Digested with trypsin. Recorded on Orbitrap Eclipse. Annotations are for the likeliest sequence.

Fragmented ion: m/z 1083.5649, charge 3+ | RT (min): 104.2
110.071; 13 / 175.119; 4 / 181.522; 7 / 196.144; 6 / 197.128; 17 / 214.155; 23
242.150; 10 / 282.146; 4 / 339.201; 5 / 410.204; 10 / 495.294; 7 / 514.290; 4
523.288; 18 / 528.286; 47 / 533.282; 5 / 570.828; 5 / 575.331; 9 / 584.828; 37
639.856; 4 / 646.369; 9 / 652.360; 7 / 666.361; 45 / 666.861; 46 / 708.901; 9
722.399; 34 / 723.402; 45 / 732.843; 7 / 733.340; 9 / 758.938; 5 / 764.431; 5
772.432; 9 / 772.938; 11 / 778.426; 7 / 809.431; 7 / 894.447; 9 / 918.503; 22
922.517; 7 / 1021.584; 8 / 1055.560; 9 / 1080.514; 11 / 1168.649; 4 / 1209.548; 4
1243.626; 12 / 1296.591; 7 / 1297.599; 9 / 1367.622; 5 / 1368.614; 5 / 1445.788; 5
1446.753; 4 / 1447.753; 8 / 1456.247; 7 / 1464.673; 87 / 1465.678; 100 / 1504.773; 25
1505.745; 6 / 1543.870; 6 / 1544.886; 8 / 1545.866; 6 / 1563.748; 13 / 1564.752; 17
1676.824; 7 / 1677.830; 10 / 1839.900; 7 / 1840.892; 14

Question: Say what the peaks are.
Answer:
y1 +R 175.119
y5 575.331
y6 +F 722.399
y8 +GD 894.447
y10 +GE 1080.514
y11 +E 1209.548
y12 +S 1296.591
y13 +A 1367.622
y14 +P 1464.673
y14++ 732.843
y15 +V 1563.748
y16 +I 1676.824
y17 +Y 1839.900
b2 +QL 242.150
b3 +P 339.201
b5 +PS 523.288
b7 +QI 764.431
b9 +PG 918.503
b12-H2O++ 639.856
a2 214.155
a5 495.294
internal PPS 282.146
internal PPSQ 410.204
internal PGLQH 533.282
internal PGLQHI 646.369
immonium H 110.071
y14++ M+1 733.340
y12 M+1 1297.599
y13 M+1 1368.614
y14 M+1 1465.678
y15 M+1 1564.752
y16 M+1 1677.830
y17 M+1 1840.892

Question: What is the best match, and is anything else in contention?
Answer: QLPPSQIPGLQHIYIVPASEGEGDFPGVFR (confidence 0.98)

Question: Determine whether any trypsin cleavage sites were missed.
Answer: There are none.

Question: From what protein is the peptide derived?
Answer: Rhoptry neck protein RON8 (RON8, S8F1T4), residues 2082 to 2111.